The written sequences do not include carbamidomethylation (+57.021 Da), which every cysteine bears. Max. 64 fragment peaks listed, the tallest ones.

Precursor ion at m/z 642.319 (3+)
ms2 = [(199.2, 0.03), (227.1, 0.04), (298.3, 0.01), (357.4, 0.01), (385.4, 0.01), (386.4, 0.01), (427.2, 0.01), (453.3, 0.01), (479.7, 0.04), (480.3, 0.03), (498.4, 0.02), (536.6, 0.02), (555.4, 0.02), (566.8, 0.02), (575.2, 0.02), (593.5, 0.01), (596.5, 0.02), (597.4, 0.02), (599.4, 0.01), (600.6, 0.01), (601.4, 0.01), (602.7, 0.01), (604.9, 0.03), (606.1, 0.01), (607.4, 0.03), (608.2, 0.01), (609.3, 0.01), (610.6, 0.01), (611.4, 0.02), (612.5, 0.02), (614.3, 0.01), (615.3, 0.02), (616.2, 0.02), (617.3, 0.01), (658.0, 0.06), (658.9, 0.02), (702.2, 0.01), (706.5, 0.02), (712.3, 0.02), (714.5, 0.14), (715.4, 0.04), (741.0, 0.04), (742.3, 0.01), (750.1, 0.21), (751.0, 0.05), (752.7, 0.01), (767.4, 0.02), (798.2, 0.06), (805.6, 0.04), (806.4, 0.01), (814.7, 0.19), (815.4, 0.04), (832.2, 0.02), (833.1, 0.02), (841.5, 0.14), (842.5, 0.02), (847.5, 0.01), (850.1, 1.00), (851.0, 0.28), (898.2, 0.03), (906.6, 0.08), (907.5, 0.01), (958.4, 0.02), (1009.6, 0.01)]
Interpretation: LLAEALNEIDMHDAVDR 0.99
Matched intensity: 59%
Bond coverage: 9 of 16
Measured neutral mass: 1923.935 Da
Annotated peaks: a2 = 199.2, b2 = 227.1, y8²⁺ = 479.7, y9²⁺ = 536.6, y16³⁺ = 604.9, b11²⁺ = 607.4, y11²⁺ = 658.0, y12²⁺ = 714.5, y13-H2O²⁺ = 741.0, y13²⁺ = 750.1, y14²⁺ = 814.7, y15²⁺ = 850.1, y16²⁺ = 906.6

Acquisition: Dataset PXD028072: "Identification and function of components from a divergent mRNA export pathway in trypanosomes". The sample originates from Trypanosoma cruzi Dm28c. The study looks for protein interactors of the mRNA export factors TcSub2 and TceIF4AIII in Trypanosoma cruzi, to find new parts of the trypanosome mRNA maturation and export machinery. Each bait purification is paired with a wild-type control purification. Proteins were digested with trypsin. Instrument for these spectra: LTQ Orbitrap XL ETD. Expect fragment mass errors of up to 0.5 m/z.